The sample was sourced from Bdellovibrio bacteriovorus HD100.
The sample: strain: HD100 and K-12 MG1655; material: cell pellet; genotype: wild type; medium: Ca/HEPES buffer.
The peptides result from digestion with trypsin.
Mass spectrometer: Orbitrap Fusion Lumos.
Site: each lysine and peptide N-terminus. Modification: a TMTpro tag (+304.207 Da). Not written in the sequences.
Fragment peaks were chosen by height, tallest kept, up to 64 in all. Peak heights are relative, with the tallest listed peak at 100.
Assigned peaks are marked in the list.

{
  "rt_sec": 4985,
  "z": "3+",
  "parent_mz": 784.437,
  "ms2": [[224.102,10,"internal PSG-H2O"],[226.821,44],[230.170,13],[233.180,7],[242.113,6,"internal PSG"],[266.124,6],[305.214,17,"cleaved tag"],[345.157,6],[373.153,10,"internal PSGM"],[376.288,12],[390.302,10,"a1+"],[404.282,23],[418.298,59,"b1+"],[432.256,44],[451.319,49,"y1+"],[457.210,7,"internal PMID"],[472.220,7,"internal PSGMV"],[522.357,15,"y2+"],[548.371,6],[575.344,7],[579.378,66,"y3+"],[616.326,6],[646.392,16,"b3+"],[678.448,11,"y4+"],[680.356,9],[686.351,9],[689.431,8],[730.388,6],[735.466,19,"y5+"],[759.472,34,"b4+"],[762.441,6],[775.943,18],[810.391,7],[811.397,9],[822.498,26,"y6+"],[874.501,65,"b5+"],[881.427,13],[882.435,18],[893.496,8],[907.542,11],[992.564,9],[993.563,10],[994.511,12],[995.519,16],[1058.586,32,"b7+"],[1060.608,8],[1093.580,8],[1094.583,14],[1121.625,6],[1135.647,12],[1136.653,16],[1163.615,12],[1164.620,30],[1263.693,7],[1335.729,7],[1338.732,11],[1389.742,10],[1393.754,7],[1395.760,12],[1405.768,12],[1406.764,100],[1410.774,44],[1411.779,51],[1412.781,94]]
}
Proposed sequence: LPMIDPSPSGMVSGVGAK (99%)
Mods: only the fixed ones
Calculated mass: 2350.2886 Da
Bonds covered: 11 of 17
From protein: Putative signal peptide protein containing LysM motif (Bd2473, Q6MKC8)
Species: Bdellovibrio bacteriovorus
Neutral mass: 2350.289 Da